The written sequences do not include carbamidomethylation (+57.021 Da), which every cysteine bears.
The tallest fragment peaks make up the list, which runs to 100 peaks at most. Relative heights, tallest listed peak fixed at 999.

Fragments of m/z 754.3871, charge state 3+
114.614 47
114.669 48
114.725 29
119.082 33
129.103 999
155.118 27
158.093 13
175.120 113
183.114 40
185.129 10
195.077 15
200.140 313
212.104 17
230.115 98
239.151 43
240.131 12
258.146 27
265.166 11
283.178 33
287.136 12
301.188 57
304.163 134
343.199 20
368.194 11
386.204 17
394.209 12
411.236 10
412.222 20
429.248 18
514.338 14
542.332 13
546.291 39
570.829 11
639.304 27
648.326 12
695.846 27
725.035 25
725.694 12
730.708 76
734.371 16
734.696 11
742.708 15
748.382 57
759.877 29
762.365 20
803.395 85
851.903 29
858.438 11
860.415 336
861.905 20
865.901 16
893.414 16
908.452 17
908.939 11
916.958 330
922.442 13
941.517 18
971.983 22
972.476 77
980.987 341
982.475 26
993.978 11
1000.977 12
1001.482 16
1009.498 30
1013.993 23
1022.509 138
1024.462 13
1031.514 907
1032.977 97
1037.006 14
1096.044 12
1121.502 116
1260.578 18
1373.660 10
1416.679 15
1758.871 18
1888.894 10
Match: AKTQINSQLRPMMSELEER
Reliability: 0.99
Mods: none | Theoretical neutral mass: 2260.1304 Da | Error: +4.0 ppm | Share of listed intensity explained: 67% | Cleavages seen: 15 of 18 | Protein: Laminin subunit gamma-2 (LAMC2, Q13753) | Residues: 1130-1148 | Taxon: Homo sapiens
Peak identities: y1+ = 175.120 | y2+ = 304.163 | y4+ = 546.291 | y6+ = 762.365 | y7+ = 893.414 | y9+ = 1121.502 | y10++ = 639.304 | y11++ = 695.846 | y12++ = 759.877 | y13++ = 803.395 | y14++ = 860.415 | y15++ = 916.958 | y16++ = 980.987 | y17++ = 1031.514 | y18+++ = 730.708 | b2+ = 200.140 | b3+ = 301.188 | b4+ = 429.248 | b5+ = 542.332 | b10++ = 570.829 | b15++ = 858.438 | y1-NH3+ = 158.093 | y2-NH3+ = 287.136 | y10-NH3+ = 1260.578 | y11-NH3+ = 1373.660 | y14-NH3++ = 851.903 | y15-NH3++ = 908.452 | y16-H2O++ = 971.983 | y16-NH3++ = 972.476 | y17-H2O++ = 1022.509 | b2-NH3+ = 183.114 | b3-H2O+ = 283.178 | b4-H2O+ = 411.236 | b4-NH3+ = 412.222 | a5+ = 514.338 | prec-H2O+++ = 748.382 | internal TQ-H2O = 212.104 | internal TQ = 230.115 | internal TQI = 343.199

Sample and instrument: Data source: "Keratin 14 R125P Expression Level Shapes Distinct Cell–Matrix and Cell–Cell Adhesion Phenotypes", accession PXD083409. The analysed material came from Homo sapiens. Sample conditions: material: integrin adhesion complexes from keratinocytes; time: 72 h culture; extract: DTBP-crosslinked integrin adhesion complex isolation, in-gel trypsin digestion. The digesting enzyme was trypsin. Note that the instrument was Q Exactive HF.